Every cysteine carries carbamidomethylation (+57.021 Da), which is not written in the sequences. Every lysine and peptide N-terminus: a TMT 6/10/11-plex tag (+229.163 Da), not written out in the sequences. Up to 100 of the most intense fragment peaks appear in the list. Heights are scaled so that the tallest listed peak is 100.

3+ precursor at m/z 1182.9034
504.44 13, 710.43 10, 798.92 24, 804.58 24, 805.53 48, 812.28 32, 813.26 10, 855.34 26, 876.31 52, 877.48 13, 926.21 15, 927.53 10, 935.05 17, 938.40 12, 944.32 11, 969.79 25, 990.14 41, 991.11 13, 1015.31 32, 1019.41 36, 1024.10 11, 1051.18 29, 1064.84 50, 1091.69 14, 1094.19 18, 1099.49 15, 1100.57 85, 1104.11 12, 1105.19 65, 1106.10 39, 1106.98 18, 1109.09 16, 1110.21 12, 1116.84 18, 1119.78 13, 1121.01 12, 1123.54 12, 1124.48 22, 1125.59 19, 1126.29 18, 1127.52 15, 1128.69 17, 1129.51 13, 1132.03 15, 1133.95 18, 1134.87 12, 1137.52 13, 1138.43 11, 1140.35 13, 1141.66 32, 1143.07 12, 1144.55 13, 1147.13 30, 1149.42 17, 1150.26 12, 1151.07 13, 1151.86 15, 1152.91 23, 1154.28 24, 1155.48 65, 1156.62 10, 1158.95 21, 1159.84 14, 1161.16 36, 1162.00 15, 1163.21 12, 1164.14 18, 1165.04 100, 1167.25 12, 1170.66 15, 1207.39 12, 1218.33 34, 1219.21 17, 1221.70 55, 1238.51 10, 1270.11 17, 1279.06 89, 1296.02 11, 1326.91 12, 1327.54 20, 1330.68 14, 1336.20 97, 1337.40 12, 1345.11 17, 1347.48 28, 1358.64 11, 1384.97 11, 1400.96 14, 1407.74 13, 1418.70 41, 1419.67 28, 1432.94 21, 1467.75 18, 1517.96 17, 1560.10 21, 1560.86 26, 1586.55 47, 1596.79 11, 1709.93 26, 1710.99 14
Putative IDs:
#1 ASHLGNELEGTEELCCVAELDNPM[+15.9949]QQK: 0.99
Protein: Phospholipid transfer protein C2CD2L (C2CD2L, O14523) | Taxon: Homo sapiens | Neutral mass: 3545.688 Da
Matched peaks:
798.92 → b13(2+)
855.34 → b14(2+)
876.31 → y5
877.48 → y5 iso1
938.40 → b7
990.14 → y6
991.11 → y6 iso1
1015.31 → b16(2+)
1051.18 → b8
1064.84 → b17(2+)
1100.57 → b18(2+)
1105.19 → y7
1106.10 → y7 iso1
1155.48 → y17(2+)
1165.04 → b19(2+)
1218.33 → y8
1219.21 → y8 iso1
1221.70 → b20(2+)
1279.06 → b21(2+)
1336.20 → b22(2+)
1347.48 → y9
1418.70 → y10
1419.67 → y10 iso1
1586.55 → b26(2+)

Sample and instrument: The specimen is from Homo sapiens. Sample details: run type: fraction series; material: hiPSC-derived pancreatic endocrine cells and adult pancreatic islets (mixed in TMT pool); extract: basic pH reversed-phase peptide fraction. Proteolytic enzyme: trypsin. Spectra from Orbitrap Fusion, fragmentation method CID. The fragment scans are low resolution (about ±0.5 m/z).